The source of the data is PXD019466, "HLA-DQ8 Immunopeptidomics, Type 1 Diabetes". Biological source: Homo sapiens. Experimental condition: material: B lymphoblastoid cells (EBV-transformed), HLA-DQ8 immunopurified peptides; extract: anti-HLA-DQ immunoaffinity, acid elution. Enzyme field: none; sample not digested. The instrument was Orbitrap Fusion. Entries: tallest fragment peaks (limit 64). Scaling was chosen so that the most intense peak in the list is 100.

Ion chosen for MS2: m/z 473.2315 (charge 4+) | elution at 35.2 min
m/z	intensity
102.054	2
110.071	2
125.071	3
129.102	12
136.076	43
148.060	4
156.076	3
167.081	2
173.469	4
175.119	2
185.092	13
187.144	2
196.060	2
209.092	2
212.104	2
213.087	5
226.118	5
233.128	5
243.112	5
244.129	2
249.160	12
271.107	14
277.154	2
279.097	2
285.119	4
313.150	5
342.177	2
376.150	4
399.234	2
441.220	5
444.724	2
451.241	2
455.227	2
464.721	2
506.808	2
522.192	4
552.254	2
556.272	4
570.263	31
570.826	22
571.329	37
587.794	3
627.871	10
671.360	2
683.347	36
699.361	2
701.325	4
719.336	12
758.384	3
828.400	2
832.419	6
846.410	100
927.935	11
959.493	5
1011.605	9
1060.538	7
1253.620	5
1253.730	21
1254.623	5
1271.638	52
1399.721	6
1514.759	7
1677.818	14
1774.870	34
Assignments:
  148.060 y1 +E
  285.119 y2 +H
  441.220 y3 +R
  570.263 y4 +E
  683.347 y5 +I
  342.177 y5 2+
  846.410 y6 +Y
  959.493 y7 +I
  1060.538 y8 +T
  587.794 y9 2+ +N
  1271.638 y10 +P
  1399.721 y11 +K
  1514.759 y12 +D
  1677.818 y13 +Y
  1774.870 y14 +P
  213.087 b2 +DP
  376.150 b3 +Y
  552.254 y4-H2O
  828.400 y6-H2O
  1253.620 y10-H2O
  185.092 a2
  212.104 internal PN
  244.129 internal DK
  249.160 internal IY-CO
  277.154 internal IY
  279.097 internal YD
  313.150 internal PNT
  399.234 internal IER
  455.227 internal DKPN
  102.054 immonium E
  110.071 immonium H
  136.076 immonium Y
  1254.623 y10-H2O M+1
Best candidate: DPYDKPNTIYIERHE (99%)
Modified residues: none | Monoisotopic mass: 1888.8955 Da | Mass error: +0.7 ppm | Explained intensity: 66% | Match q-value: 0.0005 | Protein: Sortilin-related receptor (SORL1, Q92673) | Taxon: Homo sapiens